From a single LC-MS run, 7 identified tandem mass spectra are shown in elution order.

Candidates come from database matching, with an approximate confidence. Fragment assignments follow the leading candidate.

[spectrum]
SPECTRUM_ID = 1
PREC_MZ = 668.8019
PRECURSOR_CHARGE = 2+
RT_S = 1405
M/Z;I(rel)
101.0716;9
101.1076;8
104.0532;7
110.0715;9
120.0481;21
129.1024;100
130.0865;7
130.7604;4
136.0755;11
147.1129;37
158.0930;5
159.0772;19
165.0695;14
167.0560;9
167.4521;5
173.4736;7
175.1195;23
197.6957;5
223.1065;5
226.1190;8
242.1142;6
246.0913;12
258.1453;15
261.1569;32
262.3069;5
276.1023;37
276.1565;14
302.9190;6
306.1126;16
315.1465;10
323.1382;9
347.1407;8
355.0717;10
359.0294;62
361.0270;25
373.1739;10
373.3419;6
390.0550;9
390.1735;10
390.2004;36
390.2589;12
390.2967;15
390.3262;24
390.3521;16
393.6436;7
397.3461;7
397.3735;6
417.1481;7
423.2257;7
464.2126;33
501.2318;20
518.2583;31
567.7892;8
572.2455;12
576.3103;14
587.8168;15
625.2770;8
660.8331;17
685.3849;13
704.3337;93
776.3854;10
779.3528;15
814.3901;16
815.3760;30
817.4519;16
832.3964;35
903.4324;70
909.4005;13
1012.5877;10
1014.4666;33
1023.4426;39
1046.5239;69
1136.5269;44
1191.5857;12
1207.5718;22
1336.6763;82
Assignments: 147.1129 y1 +K, 276.1565 y2 +E, 390.2004 y3 +N, 518.2583 y4 +Q, 704.3337 y5 +W, 832.3964 y6 +Q, 903.4324 y7 +A, 159.0772 b2 +SA, 306.1126 b3 +M(+15.99), 129.1024 y1-H2O, 130.0865 y1-NH3, 258.1453 y2-H2O, 373.1739 y3-NH3, 501.2318 y4-NH3, 814.3901 y6-H2O, 815.3760 y6-NH3, 1014.4666 y8-NH3, 242.1142 b3-CH4SO, 417.1481 b4-NH3, 347.1407 int AM(+15.99)Q, 101.0716 Q immonium, 101.1076 K immonium, 104.0532 M immonium
Candidates:
  SAM(+15.99)QAQWQNEK (prob. 0.99)
Mass error: +1.1 ppm

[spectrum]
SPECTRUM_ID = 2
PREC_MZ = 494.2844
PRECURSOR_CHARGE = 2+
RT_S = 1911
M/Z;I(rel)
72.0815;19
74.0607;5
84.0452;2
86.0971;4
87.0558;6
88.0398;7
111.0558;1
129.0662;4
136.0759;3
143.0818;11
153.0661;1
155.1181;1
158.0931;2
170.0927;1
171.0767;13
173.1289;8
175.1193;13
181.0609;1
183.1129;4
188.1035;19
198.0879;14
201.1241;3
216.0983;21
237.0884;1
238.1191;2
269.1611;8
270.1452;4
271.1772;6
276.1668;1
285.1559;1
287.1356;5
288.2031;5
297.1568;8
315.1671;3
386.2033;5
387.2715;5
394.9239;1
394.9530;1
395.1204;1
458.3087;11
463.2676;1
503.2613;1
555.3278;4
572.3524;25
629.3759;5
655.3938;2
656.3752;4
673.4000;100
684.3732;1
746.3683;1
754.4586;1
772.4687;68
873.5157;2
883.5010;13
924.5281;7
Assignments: 175.1193 y1 +R, 288.2031 y2 +L, 387.2715 y3 +V, 458.3087 y4 +A, 572.3524 y5 +N, 673.4000 y6 +T, 772.4687 y7 +V, 873.5157 y8 +T, 216.0983 b2 +NT, 315.1671 b3 +V, 158.0931 y1-NH3, 271.1772 y2-NH3, 555.3278 y5-NH3, 655.3938 y6-H2O, 656.3752 y6-NH3, 754.4586 y7-H2O, 198.0879 b2-H2O, 297.1568 b3-H2O, 87.0558 a1, 188.1035 a2, 173.1289 int TV-CO, 183.1129 int TV-H2O, 201.1241 int TV, 285.1559 int NAV, 287.1356 int TNA, 386.2033 int VTNA, 72.0815 V immonium, 74.0607 T immonium, 86.0971 L/I immonium
Candidates:
  NTVTNAVLR (prob. 0.99)
Mass error: +3.4 ppm

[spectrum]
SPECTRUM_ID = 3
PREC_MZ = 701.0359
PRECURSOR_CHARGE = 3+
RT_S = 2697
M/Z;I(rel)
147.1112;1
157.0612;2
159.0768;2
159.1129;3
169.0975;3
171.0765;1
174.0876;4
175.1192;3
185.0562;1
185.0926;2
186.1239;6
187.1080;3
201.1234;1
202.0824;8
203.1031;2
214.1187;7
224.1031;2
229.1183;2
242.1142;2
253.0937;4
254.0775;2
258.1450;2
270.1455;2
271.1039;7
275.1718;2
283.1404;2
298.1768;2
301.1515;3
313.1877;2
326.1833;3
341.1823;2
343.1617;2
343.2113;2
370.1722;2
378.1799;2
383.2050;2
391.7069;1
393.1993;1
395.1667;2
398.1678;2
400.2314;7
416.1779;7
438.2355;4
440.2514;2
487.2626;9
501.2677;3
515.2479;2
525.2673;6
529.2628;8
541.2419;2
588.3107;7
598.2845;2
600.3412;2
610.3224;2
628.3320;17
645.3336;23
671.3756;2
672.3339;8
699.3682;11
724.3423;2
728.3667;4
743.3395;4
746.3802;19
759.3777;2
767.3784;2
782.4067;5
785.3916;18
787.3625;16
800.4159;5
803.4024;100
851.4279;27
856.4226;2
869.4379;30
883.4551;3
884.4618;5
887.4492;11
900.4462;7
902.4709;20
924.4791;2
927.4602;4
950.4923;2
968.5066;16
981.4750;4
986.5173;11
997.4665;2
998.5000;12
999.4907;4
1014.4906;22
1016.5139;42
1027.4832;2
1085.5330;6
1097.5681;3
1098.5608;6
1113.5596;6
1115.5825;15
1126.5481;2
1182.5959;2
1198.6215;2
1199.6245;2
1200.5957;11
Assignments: 175.1192 y1 +R, 343.2113 y3 +PA, 400.2314 y4 +G, 487.2626 y5 +S, 588.3107 y6 +T, 645.3336 y7 +G, 746.3802 y8 +T, 803.4024 y9 +G, 902.4709 y10 +V, 1016.5139 y11 +N, 1115.5825 y12 +V, 301.1515 b3 +DGK, 416.1779 b4 +D, 529.2628 b5 +I, 628.3320 b6 +V, 699.3682 b7 +A, 800.4159 b8 +T, 887.4492 b9 +S, 986.5173 b10 +V, 1199.6245 b12 +VN, 326.1833 y3-NH3, 383.2050 y4-NH3, 728.3667 y8-H2O, 785.3916 y9-H2O, 393.1993 y9-H2O^2, 884.4618 y10-H2O, 998.5000 y11-H2O, 999.4907 y11-NH3, 1097.5681 y12-H2O, 1098.5608 y12-NH3, 283.1404 b3-H2O, 398.1678 b4-H2O, 610.3224 b6-H2O, 341.1823 b7-H2O^2, 782.4067 b8-H2O, 391.7069 b8-H2O^2, 869.4379 b9-H2O, 968.5066 b10-H2O, 1182.5959 b12-NH3, 501.2677 a5, 671.3756 a7, 159.0768 int GT, 159.1129 int SV-CO, 169.0975 int PA, 186.1239 int GK, 187.1080 int SV, 201.1234 int DI-CO, 214.1187 int VN, 224.1031 int SGP-H2O, 229.1183 int DI, 242.1142 int SGP, 258.1450 int VGT, 313.1877 int VVN, 343.1617 int TSGP
Candidates:
  DGKDIVATSVVNVGTGTSGPAR (prob. 0.99)
Mass error: +2.3 ppm
Further peaks fit a co-eluting peptide: NSSVNIDFSYQK (2+), giving 202.0824 b2, 275.1718 y2, 438.2355 y3, 525.2673 y4, 672.3339 y5, 787.3625 y6, 900.4462 y7, 1014.4906 y8, 1113.5596 y9, 1200.5957 y10

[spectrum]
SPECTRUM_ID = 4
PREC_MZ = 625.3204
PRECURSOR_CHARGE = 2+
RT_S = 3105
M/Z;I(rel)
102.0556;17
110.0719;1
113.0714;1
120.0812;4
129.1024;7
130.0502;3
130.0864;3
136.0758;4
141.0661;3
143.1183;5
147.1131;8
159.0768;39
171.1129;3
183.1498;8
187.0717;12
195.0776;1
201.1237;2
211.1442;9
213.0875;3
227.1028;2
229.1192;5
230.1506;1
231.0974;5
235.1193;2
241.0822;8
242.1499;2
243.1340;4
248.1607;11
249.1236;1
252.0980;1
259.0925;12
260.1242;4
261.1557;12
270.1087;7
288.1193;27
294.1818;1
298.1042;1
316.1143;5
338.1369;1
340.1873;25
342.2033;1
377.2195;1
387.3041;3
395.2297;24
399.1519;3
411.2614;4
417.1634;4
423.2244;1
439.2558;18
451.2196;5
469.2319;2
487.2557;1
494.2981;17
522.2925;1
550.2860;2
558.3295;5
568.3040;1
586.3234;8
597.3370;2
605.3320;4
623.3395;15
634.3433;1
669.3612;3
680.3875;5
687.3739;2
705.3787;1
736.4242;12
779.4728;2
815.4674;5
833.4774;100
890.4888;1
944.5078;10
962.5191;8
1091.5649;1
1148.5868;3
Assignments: 147.1131 y1 +K, 248.1607 y2 +T, 395.2297 y3 +F, 494.2981 y4 +V, 623.3395 y5 +E, 736.4242 y6 +L, 833.4774 y7 +P, 962.5191 y8 +E, 1091.5649 y9 +E, 1148.5868 y10 +G, 159.0768 b2 +TG, 288.1193 b3 +E, 417.1634 b4 +E, 129.1024 y1-H2O, 130.0864 y1-NH3, 230.1506 y2-H2O, 377.2195 y3-H2O, 605.3320 y5-H2O, 815.4674 y7-H2O, 944.5078 y8-H2O, 141.0661 b2-H2O, 270.1087 b3-H2O, 399.1519 b4-H2O, 260.1242 a3, 183.1498 int PL-CO, 187.0717 int GE, 201.1237 int EV-CO, 211.1442 int PL, 227.1028 int EP, 229.1192 int EV, 231.0974 int EE-CO, 241.0822 int EE-H2O, 243.1340 int LE, 249.1236 int FT, 259.0925 int EE, 298.1042 int GEE-H2O, 316.1143 int GEE, 340.1873 int EPL, 342.2033 int LEV, 439.2558 int PLEV, 469.2319 int EEPL, 586.3234 int PLEVF, 687.3739 int PLEVFT, 102.0556 E immonium, 120.0812 F immonium
Candidates:
  TGEEPLEVFTK (prob. 0.99)
Mass error: +2.0 ppm

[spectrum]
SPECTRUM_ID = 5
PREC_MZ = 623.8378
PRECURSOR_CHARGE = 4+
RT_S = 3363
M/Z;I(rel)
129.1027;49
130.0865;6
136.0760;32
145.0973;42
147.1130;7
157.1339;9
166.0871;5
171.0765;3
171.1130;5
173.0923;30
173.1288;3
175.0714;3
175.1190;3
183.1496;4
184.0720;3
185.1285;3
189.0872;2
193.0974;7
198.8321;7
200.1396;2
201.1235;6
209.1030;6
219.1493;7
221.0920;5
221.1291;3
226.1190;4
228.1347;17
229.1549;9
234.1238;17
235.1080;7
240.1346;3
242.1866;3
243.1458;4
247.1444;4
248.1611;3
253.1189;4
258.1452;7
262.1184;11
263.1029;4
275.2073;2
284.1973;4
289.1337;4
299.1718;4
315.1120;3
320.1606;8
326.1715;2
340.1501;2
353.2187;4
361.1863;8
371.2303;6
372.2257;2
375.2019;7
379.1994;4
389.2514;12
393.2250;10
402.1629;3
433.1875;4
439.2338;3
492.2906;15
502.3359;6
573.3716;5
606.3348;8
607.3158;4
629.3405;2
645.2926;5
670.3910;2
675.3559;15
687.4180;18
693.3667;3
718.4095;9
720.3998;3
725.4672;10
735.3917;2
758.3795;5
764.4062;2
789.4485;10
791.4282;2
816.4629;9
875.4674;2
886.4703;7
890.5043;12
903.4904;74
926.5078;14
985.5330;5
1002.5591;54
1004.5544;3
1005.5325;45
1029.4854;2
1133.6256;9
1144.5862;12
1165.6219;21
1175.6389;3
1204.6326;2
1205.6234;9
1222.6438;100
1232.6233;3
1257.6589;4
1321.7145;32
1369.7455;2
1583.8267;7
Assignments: 147.1130 y1 +K, 248.1611 y2 +T, 718.4095 y8, 789.4485 y9 +A, 926.5078 y10 +H, 1144.5862 y12 +SM, 1257.6589 y13 +L, 629.3405 y13^2, 209.1030 b2 +HA, 393.2250 b4 +LA, 492.2906 b5 +V, 606.3348 b6 +N, 693.3667 b7 +S, 764.4062 b8 +A, 129.1027 y1-H2O, 130.0865 y1-NH3, 1133.6256 y24-H2O^2, 675.3559 b7-H2O
Candidates:
  HALAVNSATSGLLLSMHAAGITAGTK (prob. 0.90)
Mass error: +0.2 ppm
Further peaks fit a co-eluting peptide: TAINFVGYVSENALNKK (3+), giving 173.0923 b2, 275.2073 y2, 389.2514 y3, 502.3359 y4, 573.3716 y5, 687.4180 y6, 816.4629 y7, 903.4904 y8, 1002.5591 y9, 1165.6219 y10, 1222.6438 y11, 1321.7145 y12

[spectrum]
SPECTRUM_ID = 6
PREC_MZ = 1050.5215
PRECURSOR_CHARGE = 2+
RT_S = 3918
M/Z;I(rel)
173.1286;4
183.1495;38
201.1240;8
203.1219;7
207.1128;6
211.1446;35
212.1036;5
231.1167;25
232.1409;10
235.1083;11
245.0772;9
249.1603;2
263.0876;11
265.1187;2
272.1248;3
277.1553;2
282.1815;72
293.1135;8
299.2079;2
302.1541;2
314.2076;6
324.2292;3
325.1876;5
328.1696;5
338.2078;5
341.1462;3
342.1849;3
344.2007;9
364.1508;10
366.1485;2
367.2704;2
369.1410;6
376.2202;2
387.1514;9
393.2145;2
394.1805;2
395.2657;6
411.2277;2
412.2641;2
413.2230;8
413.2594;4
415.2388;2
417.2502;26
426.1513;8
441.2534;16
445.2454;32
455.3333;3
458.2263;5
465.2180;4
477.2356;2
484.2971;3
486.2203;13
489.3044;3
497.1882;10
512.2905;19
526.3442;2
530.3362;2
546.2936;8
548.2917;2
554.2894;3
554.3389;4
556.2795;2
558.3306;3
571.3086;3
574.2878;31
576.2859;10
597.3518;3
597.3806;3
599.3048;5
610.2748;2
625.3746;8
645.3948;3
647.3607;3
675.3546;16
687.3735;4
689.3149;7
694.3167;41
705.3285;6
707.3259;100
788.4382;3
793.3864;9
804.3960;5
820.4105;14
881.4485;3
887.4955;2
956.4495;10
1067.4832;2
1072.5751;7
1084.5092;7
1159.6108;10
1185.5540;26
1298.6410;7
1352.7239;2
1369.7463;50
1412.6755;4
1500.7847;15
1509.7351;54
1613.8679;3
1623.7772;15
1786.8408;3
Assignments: 232.1409 y2 +GR, 694.3167 y6, 793.3864 y7 +V, 956.4495 y8 +Y, 1084.5092 y9 +Q, 1185.5540 y10 +T, 1298.6410 y11 +I, 1412.6755 y12 +N, 1509.7351 y13 +P, 1623.7772 y14 +N, 1786.8408 y15 +Y, 201.1240 b2 +SL, 314.2076 b3 +L, 1067.4832 y9-NH3, 574.2878 b5-NH3, 173.1286 a2, 325.1876 int PNI
Candidates:
  SLLYNPNITQYVPSYDGR (prob. 0.99)
Mass error: -1.9 ppm

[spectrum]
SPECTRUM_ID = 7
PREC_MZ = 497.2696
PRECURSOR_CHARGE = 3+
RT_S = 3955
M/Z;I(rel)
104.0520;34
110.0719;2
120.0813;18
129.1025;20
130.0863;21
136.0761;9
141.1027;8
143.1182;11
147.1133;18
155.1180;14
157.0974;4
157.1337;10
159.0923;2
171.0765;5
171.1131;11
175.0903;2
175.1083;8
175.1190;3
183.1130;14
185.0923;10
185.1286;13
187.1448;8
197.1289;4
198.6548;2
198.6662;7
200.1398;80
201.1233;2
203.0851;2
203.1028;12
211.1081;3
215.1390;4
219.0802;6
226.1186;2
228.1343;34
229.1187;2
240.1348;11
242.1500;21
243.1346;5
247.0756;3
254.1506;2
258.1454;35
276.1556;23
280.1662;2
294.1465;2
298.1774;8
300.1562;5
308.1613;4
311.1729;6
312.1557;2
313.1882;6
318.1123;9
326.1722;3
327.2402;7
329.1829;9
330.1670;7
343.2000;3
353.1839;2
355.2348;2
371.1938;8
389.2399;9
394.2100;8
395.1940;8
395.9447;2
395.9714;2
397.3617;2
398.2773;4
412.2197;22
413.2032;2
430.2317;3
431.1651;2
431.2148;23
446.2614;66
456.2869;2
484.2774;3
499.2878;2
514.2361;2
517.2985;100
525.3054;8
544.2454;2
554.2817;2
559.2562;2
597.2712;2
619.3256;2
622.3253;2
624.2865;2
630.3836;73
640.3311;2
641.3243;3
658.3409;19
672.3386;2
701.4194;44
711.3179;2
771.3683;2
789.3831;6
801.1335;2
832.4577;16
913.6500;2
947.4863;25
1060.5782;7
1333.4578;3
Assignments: 147.1133 y1 +K, 276.1556 y2 +E, 389.2399 y3 +L, 446.2614 y4 +G, 517.2985 y5 +A, 630.3836 y6 +L, 701.4194 y7 +A, 832.4577 y8 +M, 947.4863 y9 +D, 1060.5782 y10 +I, 228.1343 b2 +NI, 329.1829 b3 +T, 430.2317 b4 +T, 658.3409 b6 +ID, 789.3831 b7 +M, 129.1025 y1-H2O, 130.0863 y1-NH3, 258.1454 y2-H2O, 499.2878 y5-H2O, 211.1081 b2-NH3, 311.1729 b3-H2O, 312.1557 b3-NH3, 412.2197 b4-H2O, 413.2032 b4-NH3, 525.3054 b5-H2O, 640.3311 b6-H2O, 771.3683 b7-H2O, 200.1398 a2, 143.1182 int GL-CO, 157.1337 int AL-CO, 171.1131 int GL, 175.0903 int MA-CO, 175.1083 int TT-CO, 185.0923 int TT-H2O, 185.1286 int AL, 187.1448 int IT-CO, 197.1289 int IT-H2O, 201.1233 int ID-CO, 203.0851 int MA, 203.1028 int TT, 215.1390 int IT, 219.0802 int DM-CO, 229.1187 int ID, 242.1500 int LAG, 243.1346 int LE, 247.0756 int DM, 300.1562 int GLE, 313.1882 int ALAG, 318.1123 int DMA, 330.1670 int TID, 355.2348 int LAGL, 371.1938 int AGLE, 431.2148 int TTID, 104.0520 M immonium
Candidates:
  NITTIDMALAGLEK (prob. 0.99)
Mass error: +0.8 ppm

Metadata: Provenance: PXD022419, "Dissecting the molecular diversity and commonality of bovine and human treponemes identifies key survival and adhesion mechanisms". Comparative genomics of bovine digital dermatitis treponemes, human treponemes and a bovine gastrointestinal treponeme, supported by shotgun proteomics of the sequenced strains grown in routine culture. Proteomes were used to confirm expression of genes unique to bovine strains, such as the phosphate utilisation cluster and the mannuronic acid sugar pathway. Sample conditions: organism: Treponema phagedenis; material: cell pellet. The digesting enzyme was trypsin. Mass spectrometer used: Q Exactive.